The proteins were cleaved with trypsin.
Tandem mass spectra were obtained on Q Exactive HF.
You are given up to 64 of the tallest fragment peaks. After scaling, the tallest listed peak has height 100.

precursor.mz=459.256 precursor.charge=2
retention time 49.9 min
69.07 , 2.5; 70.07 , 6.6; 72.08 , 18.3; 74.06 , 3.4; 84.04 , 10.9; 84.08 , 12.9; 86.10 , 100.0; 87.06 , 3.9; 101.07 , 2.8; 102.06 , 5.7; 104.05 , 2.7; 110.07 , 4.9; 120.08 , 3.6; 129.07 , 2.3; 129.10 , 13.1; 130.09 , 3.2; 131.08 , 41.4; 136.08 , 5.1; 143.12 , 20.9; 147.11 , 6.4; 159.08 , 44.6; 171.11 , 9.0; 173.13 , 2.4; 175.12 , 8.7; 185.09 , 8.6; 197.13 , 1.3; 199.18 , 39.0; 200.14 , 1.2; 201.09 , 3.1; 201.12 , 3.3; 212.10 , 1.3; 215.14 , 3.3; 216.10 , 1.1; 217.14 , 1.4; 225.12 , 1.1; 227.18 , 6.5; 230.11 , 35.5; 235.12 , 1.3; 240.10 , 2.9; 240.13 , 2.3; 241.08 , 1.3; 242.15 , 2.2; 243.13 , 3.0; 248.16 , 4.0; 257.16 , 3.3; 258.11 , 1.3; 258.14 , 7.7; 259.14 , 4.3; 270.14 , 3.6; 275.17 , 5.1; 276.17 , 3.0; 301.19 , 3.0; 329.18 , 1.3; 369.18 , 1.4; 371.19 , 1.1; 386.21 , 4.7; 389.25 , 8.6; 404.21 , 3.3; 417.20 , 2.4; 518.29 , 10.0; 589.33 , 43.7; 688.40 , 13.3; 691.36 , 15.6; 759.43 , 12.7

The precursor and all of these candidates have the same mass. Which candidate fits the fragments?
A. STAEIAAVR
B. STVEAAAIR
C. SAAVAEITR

Candidate C: SAAVAEITR. b and y ions matched in the spectrum: 1 for A, 2 for B and 10 for C.

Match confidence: confident, 99%
Assigned peaks:
175.12 → y1
276.17 → y2
389.25 → y3
518.29 → y4
589.33 → y5
688.40 → y6
759.43 → y7
159.08 → b2
230.11 → b3
329.18 → b4
259.14 → y2-NH3
212.10 → b3-H2O
131.08 → a2
301.19 → a4
143.12 → int(AV-CO)
171.11 → int(AV)
197.13 → int(IT-H2O)
201.09 → int(AE)
215.14 → int(IT)
225.12 → int(EI-H2O)
242.15 → int(AAV)
243.13 → int(EI)
371.19 → int(AVAE)
72.08 → Imm-V
74.06 → Imm-T
84.04 → Imm-E-H2O
86.10 → Imm-L/I
102.06 → Imm-E